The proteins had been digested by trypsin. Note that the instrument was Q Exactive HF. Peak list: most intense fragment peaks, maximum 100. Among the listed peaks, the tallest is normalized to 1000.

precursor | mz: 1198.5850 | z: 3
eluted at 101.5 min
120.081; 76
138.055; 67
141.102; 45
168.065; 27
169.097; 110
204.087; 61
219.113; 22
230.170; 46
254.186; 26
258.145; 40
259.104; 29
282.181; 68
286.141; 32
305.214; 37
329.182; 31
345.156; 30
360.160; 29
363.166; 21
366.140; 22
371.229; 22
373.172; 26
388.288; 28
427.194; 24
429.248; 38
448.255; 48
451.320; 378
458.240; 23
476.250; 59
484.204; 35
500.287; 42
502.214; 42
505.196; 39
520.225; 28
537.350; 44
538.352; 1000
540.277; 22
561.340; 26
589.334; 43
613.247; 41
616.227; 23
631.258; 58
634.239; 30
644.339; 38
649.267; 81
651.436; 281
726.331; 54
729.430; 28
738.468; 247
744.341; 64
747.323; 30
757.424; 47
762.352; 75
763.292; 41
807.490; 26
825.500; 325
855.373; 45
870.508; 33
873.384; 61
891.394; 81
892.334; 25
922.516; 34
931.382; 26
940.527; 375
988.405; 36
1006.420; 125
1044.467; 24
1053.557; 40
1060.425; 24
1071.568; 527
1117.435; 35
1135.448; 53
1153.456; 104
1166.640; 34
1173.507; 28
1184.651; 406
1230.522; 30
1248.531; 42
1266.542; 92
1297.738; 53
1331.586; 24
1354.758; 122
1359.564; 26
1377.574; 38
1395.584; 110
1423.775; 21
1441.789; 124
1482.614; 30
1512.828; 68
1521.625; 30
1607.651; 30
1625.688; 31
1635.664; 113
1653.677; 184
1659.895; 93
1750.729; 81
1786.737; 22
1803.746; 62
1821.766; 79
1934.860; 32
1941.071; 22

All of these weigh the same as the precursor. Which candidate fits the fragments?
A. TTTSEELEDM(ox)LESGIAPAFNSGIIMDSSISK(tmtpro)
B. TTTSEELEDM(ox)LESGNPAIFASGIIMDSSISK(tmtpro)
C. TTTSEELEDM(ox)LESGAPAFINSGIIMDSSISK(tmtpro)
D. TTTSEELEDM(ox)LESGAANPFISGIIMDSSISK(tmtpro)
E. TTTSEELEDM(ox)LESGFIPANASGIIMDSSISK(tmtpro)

Answer: B
Matched b and y ions per candidate: 20 for A, 28 for B, 20 for C, 20 for D and 21 for E.

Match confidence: 99%
Assignments:
m/z 120.08: F immonium
m/z 141.10: internal-PA-CO
m/z 169.10: internal-PA
m/z 219.11: internal-FA
m/z 258.15: internal-SGI
m/z 259.10: internal-SGN
m/z 282.18: internal-PAI
m/z 286.14: b3-H2O
m/z 305.21: whole tag
m/z 329.18: internal-ASGI
m/z 360.16: internal-IMD
m/z 363.17: internal-FASG
m/z 371.23: internal-SGII
m/z 373.17: b4-H2O
m/z 429.25: internal-PAIF
m/z 451.32: y1
m/z 500.29: internal-PAIFA
m/z 502.21: b5-H2O
m/z 505.20: internal-LEDM(ox)
m/z 520.23: b5
m/z 538.35: y2
m/z 631.26: b6-H2O
m/z 649.27: b6
m/z 651.44: y3
m/z 738.47: y4
m/z 744.34: b7-H2O
m/z 762.35: b7
m/z 807.49: y5-H2O
m/z 825.50: y5
m/z 873.38: b8-H2O
m/z 891.39: b8
m/z 922.52: y15²⁺
m/z 940.53: y6
m/z 988.41: b9-H2O
m/z 1006.42: b9
m/z 1053.56: y7-H2O
m/z 1071.57: y7
m/z 1135.45: b10-H2O
m/z 1153.46: b10
m/z 1166.64: y8-H2O
m/z 1184.65: y8
m/z 1248.53: b11-H2O
m/z 1266.54: b11
m/z 1297.74: y9
m/z 1331.59: b12-CH4SO
m/z 1354.76: y10
m/z 1377.57: b12-H2O
m/z 1395.58: b12
m/z 1423.78: y11-H2O
m/z 1441.79: y11
m/z 1482.61: b13
m/z 1512.83: y12
m/z 1521.63: b14-H2O
m/z 1625.69: a15
m/z 1635.66: b15-H2O
m/z 1653.68: b15
m/z 1659.90: y13
m/z 1750.73: b16
m/z 1803.75: b17-H2O
m/z 1821.77: b17
m/z 1934.86: b18
m/z 1941.07: y16